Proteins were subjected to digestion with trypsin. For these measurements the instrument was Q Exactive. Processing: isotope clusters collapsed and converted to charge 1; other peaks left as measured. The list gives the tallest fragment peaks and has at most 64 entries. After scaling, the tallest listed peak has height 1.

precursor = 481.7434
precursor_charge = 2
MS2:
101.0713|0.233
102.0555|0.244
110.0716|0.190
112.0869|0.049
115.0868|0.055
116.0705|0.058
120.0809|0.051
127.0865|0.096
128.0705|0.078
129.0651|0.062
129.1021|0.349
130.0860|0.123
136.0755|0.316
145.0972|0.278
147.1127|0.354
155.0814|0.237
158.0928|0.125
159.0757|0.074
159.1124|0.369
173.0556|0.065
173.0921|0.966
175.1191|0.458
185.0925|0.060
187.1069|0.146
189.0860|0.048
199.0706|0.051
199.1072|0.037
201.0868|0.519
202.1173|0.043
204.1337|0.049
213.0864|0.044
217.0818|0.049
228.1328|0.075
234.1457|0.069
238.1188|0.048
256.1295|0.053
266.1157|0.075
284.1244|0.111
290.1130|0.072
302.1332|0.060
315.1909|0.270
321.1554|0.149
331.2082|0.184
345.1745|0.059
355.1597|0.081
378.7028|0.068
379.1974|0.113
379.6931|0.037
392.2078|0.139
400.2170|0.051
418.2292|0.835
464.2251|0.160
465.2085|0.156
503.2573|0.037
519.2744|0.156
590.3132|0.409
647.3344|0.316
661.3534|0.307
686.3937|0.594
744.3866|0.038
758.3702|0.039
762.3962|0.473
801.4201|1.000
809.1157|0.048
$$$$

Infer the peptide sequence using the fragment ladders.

For the precursor at m/z 481.7434 in charge state 2+, the neutral mass is 961.472 Da.

Start at 19.018 (water plus a proton) and follow the y series from the C-terminus:
y1 147.1127: +128.0949 = K
y2 234.1457: +87.0330 = S
y4 418.2292: +184.0835 = a gap, perhaps P + S
y5 519.2744: +101.0452 = T
y6 590.3132: +71.0388 = A
y7 661.3534: +71.0402 = A
y8 762.3962: +101.0428 = T
Mass difference, last y ion to MH+: 200.08 = a gap, perhaps A + E

From a start of one proton (1.007), the b ions read from the N-terminal end:
b2 201.0868: +200.0795 = a gap, perhaps A + E
b3 302.1332: +101.0464 = T

That gives {200.0795}TAAT{184.0835}SK; these steps do not settle the rest.

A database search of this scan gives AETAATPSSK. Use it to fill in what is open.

AE accounts for the 200.0795 gap (calc. 200.080).
PS accounts for the 184.0835 gap (calc. 184.085).
The whole peptide comes to 961.472 Da, against 961.472 measured.

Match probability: 0.99
Fragment annotation:
147.1127 y1
234.1457 y2
418.2292 y4
519.2744 y5
590.3132 y6
661.3534 y7
762.3962 y8
201.0868 b2
302.1332 b3
129.1021 y1-18
130.0860 y1-17
400.2170 y4-18
744.3866 y8-18
284.1244 b3-18
355.1597 b4-18
173.0921 a2
345.1745 int(TAAT)
102.0555 immonium E